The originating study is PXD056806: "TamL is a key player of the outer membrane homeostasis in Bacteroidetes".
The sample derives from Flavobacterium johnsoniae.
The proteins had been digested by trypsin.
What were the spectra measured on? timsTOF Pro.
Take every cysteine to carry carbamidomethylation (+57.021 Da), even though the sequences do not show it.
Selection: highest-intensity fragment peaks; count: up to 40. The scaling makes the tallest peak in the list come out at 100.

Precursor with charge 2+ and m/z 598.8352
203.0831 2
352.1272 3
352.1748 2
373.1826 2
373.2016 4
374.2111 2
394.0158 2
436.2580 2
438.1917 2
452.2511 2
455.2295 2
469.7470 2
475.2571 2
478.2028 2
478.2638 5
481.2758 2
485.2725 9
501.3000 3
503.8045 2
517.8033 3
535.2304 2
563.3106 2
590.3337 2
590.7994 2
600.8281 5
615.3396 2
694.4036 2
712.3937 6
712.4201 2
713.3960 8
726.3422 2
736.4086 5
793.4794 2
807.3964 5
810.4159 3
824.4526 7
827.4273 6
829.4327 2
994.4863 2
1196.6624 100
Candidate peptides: {"AGLKDPNKPIGS": 0.99}
Theoretical neutral mass: 1195.6561 Da
Matched intensity: 69%
Backbone bonds with an ion: 8 of 11
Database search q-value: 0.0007
Measured neutral mass: 1195.656 Da
Peptide ends: one end was not made by the enzyme
Peaks accounted for:
373.2016 → y4
501.3000 → y5 +K
615.3396 → y6 +N
712.3937 → y7 +P
827.4273 → y8 +D
478.2638 → y9(2+) +K
563.3106 → y11(2+) +GL
485.2725 → b5
824.4526 → b8 +PNK
517.8033 → b10(2+) +PI
469.7470 → y9-NH3(2+)
452.2511 → b9-H2O(2+)
590.3337 → precursor-NH3(2+)
1196.6624 → precursor